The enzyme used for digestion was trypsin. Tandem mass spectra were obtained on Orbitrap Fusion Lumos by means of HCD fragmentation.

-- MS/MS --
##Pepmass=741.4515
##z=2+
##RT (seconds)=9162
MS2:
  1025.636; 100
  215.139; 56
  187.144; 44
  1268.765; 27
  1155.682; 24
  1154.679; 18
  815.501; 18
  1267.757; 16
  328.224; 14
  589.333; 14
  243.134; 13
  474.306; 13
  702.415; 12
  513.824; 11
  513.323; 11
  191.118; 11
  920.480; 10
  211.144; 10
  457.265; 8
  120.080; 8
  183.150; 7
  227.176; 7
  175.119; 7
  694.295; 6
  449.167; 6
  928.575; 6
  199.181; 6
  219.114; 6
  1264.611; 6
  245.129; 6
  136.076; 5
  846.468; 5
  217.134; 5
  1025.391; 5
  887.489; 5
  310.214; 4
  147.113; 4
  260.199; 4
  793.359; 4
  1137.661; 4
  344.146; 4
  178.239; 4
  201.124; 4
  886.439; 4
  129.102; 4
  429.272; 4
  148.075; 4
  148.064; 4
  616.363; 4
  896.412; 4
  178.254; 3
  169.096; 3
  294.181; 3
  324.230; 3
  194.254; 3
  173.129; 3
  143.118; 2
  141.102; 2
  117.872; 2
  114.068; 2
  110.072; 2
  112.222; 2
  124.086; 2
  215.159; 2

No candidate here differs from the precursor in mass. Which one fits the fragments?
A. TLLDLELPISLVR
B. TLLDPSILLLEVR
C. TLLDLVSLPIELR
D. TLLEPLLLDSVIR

Option D, TLLEPLLLDSVIR.

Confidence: 99%
Peak identities: 175.119 = y1, 474.306 = y4, 589.333 = y5, 702.415 = y6, 815.501 = y7, 928.575 = y8, 1025.636 = y9, 513.323 = y9^2, 1154.679 = y10, 1267.757 = y11, 215.139 = b2, 328.224 = b3, 457.265 = b4, 1137.661 = y10-NH3, 310.214 = b3-H2O, 187.144 = a2, 429.272 = a4, 183.150 = internal PL-CO, 199.181 = internal LL-CO, 211.144 = internal PL, 227.176 = internal LL, 243.134 = internal LE, 324.230 = internal PLL, 513.824 = y9^2 isotope, 1155.682 = y10 isotope